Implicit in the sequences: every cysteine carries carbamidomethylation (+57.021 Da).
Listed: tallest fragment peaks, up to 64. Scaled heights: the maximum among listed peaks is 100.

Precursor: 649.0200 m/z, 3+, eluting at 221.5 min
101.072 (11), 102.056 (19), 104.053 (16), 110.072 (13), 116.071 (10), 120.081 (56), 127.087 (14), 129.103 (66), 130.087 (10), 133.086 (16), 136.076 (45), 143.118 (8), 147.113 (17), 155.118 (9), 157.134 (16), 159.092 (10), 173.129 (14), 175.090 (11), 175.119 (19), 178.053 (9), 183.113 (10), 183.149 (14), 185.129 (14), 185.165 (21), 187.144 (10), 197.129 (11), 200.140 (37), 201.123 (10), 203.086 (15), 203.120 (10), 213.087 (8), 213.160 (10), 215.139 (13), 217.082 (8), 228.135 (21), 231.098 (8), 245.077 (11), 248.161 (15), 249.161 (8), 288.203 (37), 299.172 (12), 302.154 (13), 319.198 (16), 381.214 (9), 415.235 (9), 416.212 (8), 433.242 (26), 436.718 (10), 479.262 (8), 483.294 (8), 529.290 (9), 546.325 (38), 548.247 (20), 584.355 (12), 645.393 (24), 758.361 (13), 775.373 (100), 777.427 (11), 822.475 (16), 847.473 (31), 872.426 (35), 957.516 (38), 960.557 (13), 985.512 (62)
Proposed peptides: {"NIFREDPIIAMVLNATK": "probable, 90%"}
PTMs: none
Molecular formula: C87H145N23O25S
Calculated monoisotopic mass: 1944.0503 Da
Cleavages seen: 11 of 16
Protein match: Pyrin and HIN domain-containing protein 1 (PYHIN1, Q6K0P9)
Fragment assignments: 102.056 immonium E | 104.053 immonium M | 116.071 y2-NH3^2+ | 120.081 immonium F | 129.103 y1-H2O | 130.087 y1-NH3 | 147.113 y1 | 157.134 internal-IA-CO | 175.090 internal-AM-CO | 185.129 internal-IA | 185.165 internal-VL-CO | 200.140 a2 | 203.086 internal-AM | 213.087 internal-DP | 213.160 internal-VL | 217.082 internal-ED-CO | 228.135 b2 | 245.077 internal-ED | 248.161 y2 | 299.172 internal-LNA | 302.154 internal-AMV | 319.198 y3 | 415.235 y4-H2O | 416.212 y4-NH3 | 433.242 y4 | 436.718 b7^2+ | 546.325 y5 | 548.247 internal-FRED | 645.393 y6 | 775.373 b6 | 777.427 y14-NH3^2+ | 847.473 y8 | 872.426 b7 | 957.516 a8 | 960.557 y9 | 985.512 b8

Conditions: The sample is from Homo sapiens. Sample details: material: peripheral blood mononuclear cells; treatment: inflammatory stimulation; extract: nuclear proteins; method: Q Exactive LC-MS/MS. Proteins were subjected to digestion with trypsin. Peptide fragmentation: HCD.